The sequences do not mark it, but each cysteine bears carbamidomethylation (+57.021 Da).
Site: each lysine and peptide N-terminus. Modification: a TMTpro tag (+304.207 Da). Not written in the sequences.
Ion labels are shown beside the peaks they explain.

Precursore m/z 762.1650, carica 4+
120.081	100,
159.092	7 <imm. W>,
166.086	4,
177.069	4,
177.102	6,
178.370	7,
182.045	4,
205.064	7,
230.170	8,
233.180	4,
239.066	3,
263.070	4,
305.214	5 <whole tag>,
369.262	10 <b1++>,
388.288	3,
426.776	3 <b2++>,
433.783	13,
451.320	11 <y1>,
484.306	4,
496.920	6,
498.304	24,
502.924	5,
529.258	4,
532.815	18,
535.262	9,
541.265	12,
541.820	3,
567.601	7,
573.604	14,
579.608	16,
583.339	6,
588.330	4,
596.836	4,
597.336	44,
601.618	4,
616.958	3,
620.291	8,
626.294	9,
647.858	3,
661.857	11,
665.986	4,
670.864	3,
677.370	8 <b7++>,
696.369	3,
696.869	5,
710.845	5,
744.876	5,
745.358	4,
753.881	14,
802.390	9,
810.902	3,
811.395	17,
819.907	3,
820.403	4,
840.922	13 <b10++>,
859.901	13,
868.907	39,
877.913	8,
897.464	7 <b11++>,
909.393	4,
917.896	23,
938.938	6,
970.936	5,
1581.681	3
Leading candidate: KDPTGMDPDDIWQLSSSLK
Chance of being right: 90%
Alternatives: none close
Modified residues: only the fixed ones
Elemental formula: C116[13C]21H220N26[15N]6O42S
Intensity explained: 10%
Bonds covered: 6 of 18
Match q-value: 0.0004
Taxon: Mus musculus
Precursor neutral mass: 3044.631 Da

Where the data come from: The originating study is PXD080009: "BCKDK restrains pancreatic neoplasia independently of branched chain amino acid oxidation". The biological source of the sample is Mus musculus. Pancreas ground under liquid nitrogen, lysed with SDC, S-trap tryptic digestion, TMTpro 16-plex labelling, Fe-NTA phosphopeptide enrichment, nanoLC Orbitrap Fusion Lumos with FAIMS, DDA hrMS2. Sample conditions: material: pancreas tissue; extract: phosphopeptide enrichment (Fe-NTA). For digestion, trypsin was used. The instrument in this experiment was Orbitrap Fusion Lumos; ions were fragmented by HCD.